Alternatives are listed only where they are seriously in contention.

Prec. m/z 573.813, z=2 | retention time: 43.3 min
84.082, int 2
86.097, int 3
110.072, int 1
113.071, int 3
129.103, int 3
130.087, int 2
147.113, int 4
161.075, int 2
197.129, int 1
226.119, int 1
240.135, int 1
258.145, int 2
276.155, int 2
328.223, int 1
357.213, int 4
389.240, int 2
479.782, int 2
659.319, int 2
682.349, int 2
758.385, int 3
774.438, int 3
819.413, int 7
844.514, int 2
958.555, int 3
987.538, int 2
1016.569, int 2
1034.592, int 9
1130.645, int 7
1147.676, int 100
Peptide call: GMNDKIVIEK
ID confidence: 99%
Elemental formula: C49H87N13O16S
Monoisotopic mass: 1145.6114 Da
Share of listed intensity explained: 19%
Bonds covered: 6 of 9
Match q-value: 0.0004
From protein: AP-2 complex subunit mu (AP2M1, Q96CW1)
Measured neutral mass: 1145.611 Da
Stretches of unproven order: G1-M2, D4-I6
Peak identities:
immonium K-NH3: 84.082
immonium L/I: 86.097
y1-H2O: 129.103
y1-NH3: 130.087
y1: 147.113
a2: 161.075
y2-H2O: 258.145
y2: 276.155
y3: 389.240
y8(2+): 479.782
b6: 659.319
b7: 758.385
y7: 844.514
y8: 958.555

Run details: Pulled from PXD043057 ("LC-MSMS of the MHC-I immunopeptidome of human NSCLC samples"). The sample was sourced from Homo sapiens. Recorded for this sample: material: lung tumor tissue; clinical group: non-small cell lung carcinoma; extract: MHC class I immunoprecipitation (W6/32), eluted peptides. Take into account that no protease digestion was applied to these peptides. Source instrument: orbitrap.